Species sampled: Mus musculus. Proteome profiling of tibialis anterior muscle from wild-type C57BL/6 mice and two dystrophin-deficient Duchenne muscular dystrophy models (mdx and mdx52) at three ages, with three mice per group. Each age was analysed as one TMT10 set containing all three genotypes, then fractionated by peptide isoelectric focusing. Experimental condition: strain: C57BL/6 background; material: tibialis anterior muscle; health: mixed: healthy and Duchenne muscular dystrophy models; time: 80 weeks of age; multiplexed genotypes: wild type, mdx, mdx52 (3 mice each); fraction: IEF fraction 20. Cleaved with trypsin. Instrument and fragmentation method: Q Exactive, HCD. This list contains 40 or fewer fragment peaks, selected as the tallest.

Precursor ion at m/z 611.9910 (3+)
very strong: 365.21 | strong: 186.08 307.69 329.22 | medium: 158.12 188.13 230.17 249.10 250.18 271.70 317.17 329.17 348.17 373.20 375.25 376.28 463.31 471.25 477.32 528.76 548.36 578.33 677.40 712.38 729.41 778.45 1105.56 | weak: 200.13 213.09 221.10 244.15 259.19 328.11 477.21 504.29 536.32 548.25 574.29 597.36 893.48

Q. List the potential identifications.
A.
1. [TMT6plex]-IRDDPDDTEATK[TMT6plex] 0.99

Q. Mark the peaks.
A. {"365.21": "b4^2", "307.69": "b3^2", "230.17": "whole tag", "376.28": "y1", "548.36": "y3", "477.32": "y2", "528.76": "b7^2", "712.38": "b4-17", "471.25": "b6^2", "729.41": "b4", "778.45": "y5", "1105.56": "y8", "677.40": "y4", "250.18": "b2^2", "213.09": "int(DP)", "597.36": "b3-17", "328.11": "int(DDP)", "893.48": "y6"}

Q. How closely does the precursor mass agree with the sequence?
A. The theoretical value, m/z 611.9913, yields a relative error of -0.5 ppm.

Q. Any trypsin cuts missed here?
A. 1 missed, following R2.